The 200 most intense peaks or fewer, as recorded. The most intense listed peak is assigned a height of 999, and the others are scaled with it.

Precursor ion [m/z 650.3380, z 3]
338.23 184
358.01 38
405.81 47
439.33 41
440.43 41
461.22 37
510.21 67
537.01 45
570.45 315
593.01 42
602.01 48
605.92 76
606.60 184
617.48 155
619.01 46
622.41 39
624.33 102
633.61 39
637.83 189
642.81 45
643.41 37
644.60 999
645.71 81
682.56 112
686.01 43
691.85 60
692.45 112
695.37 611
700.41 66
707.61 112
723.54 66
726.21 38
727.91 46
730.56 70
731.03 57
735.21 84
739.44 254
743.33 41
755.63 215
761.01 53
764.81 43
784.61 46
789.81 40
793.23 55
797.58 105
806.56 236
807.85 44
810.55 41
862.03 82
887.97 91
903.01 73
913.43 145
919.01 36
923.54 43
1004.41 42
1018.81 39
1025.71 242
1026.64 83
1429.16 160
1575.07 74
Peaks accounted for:
338.23,y2
405.81,y7(2+)
439.33,y3
570.45,b9(2+)
605.92,b10(2+)
624.33,y5
643.41,a5
644.60,p-H2O(3+)
691.85,b12(2+)
739.44,y6
784.61,b6
797.58,b14-H2O(2+)
806.56,b14(2+)
810.55,y7
887.97,b15(2+)
913.43,b7
923.54,y8
Match: HYIAWIEIIADGQTYR
Probability correct: 99%
PTMs: none | Molecular formula: C91H133N23O25 | Precursor error: +4.0 ppm | Share of listed intensity explained: 42% | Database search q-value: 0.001 | Source protein: Desulfoferrodoxin (dfx, A0A975B5G4) | Protein's organism: Desulfonema limicola | Neutral mass: 1947.992 Da

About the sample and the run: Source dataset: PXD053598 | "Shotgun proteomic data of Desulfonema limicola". The sample comes from Desulfonema limicola str. Jadebusen. Proteogenomic study of substrate-dependent catabolic and regulatory networks in the sulfate-reducing family Desulfobacteraceae. This dataset covers shotgun proteomes (soluble fraction) of Desulfonema limicola grown anaerobically with different organic substrates, here butyrate and a fatty acid mix, in biological replicates. Protease for the digest: trypsin. MS/MS acquired on Bruker Daltonics amaZon series. MS2 resolution: low (0.5 m/z tolerance).